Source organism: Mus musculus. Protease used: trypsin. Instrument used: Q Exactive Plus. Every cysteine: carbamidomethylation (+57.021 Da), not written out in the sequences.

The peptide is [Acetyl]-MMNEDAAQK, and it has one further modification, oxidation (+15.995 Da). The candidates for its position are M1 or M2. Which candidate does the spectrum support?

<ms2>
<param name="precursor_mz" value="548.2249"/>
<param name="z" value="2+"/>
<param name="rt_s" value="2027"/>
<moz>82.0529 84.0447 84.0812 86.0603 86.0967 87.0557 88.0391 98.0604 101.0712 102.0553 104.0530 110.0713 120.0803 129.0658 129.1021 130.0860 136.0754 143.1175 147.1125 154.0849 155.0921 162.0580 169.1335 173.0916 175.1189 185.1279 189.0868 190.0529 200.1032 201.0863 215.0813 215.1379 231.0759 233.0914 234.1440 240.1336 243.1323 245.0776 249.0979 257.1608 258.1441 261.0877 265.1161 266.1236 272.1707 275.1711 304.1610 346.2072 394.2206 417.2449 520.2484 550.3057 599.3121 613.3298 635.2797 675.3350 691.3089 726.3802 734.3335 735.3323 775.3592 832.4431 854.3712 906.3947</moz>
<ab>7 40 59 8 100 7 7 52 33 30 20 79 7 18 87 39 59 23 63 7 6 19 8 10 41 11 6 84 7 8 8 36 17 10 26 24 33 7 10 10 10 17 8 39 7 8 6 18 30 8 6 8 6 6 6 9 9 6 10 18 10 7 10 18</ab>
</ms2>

b1 at 190.0529 and y8 at 906.3947 can be matched with the modification on M1, but not with it on M2. M1 carries the modification: [Acetyl]-M[Oxidation]MNEDAAQK.

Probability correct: 0.99
Explained peaks:
  84.04 imm. E-H2O
  84.08 imm. K-NH3
  87.06 imm. N
  88.04 imm. D
  101.07 imm. Q
  102.06 imm. E
  104.05 imm. M
  129.10 y1-H2O
  130.09 y1-NH3
  147.11 y1
  162.06 a1
  190.05 b1
  257.16 y2-H2O
  258.14 y2-NH3
  275.17 y2
  346.21 y3
  417.24 y4
  775.36 y7
  906.39 y8